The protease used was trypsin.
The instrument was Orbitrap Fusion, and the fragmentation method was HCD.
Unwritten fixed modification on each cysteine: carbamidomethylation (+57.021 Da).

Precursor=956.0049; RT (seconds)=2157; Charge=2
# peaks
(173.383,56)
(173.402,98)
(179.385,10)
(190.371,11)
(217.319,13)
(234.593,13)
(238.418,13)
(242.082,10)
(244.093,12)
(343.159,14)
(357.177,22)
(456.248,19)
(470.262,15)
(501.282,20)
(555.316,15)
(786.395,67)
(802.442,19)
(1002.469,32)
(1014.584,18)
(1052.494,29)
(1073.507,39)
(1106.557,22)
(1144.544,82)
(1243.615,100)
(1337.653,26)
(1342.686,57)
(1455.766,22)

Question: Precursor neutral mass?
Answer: With 1.00728 as the proton mass, (m/z − 1.00728) × 2 = 1909.995 Da.

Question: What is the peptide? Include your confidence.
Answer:
- VDGAILVVAATDGPMPQTR, 99%

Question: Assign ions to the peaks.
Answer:
501.282,y4
786.395,y7
1002.469,y9
1073.507,y10
1144.544,y11
1243.615,y12
1342.686,y13
1455.766,y14
343.159,b4
456.248,b5
244.093,DGA internal
357.177,DGAI internal

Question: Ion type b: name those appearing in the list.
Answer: b4 and b5.

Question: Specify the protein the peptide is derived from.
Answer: Elongation factor Tu (tuf, A0A0D8FWX0), residues 100 to 118.